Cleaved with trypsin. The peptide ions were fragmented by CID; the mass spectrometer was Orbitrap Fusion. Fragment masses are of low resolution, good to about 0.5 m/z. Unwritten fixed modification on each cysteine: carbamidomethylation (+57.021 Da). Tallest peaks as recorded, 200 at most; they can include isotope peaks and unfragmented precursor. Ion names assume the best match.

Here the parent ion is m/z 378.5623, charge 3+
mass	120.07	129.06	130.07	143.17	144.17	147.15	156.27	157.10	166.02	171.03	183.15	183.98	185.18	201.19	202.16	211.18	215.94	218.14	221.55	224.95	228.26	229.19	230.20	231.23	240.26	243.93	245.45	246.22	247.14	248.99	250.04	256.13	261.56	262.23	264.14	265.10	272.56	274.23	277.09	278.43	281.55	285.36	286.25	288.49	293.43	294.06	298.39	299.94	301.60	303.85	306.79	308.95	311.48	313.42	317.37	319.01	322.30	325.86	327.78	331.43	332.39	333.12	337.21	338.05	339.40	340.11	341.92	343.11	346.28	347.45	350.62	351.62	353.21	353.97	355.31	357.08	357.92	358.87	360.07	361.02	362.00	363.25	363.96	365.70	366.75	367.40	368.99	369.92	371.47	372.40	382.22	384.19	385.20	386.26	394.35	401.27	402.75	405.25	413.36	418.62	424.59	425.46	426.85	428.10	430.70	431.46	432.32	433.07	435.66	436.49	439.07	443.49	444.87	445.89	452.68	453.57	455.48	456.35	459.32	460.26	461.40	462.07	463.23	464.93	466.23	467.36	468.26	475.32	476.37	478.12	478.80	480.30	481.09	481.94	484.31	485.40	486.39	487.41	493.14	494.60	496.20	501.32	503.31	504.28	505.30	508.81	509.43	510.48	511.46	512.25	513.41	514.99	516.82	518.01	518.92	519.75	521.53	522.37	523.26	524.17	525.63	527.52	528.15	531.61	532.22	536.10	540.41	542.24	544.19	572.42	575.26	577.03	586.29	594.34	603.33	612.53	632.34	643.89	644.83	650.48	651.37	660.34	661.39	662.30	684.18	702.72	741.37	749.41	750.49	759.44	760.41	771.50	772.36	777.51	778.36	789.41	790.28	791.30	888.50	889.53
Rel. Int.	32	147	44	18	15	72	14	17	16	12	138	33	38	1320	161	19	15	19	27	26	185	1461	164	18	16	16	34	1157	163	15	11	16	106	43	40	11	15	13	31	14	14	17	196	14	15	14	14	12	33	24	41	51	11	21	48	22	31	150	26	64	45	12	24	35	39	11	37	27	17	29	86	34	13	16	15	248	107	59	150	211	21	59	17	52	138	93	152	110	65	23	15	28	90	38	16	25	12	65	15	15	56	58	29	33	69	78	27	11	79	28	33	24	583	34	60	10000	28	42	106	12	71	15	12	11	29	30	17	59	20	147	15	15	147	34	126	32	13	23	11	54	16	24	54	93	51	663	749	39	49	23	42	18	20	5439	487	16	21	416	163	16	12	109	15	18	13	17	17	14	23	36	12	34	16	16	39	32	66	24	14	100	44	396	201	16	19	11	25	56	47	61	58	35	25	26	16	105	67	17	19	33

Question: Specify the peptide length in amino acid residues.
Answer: A total of 10 residues.

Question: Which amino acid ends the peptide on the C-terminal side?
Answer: Lysine (K)

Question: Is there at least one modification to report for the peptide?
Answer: No reportable modification.

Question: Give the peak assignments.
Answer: 246.22 [y2], 522.37 [y4], 453.57 [y8(2+)], 518.01 [y9(2+)], 229.19 [b2], 508.81 [y9-18(2+)], 201.19 [a2], 523.26 [y4+i]

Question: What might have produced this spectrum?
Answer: {"VEGVVKFEVK": "99%"}

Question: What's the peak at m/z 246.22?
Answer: m/z 246.22 represents y2, namely the last 2 residues (VK), charge 1+.

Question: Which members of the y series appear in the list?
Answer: y2, y4, y8 and y9.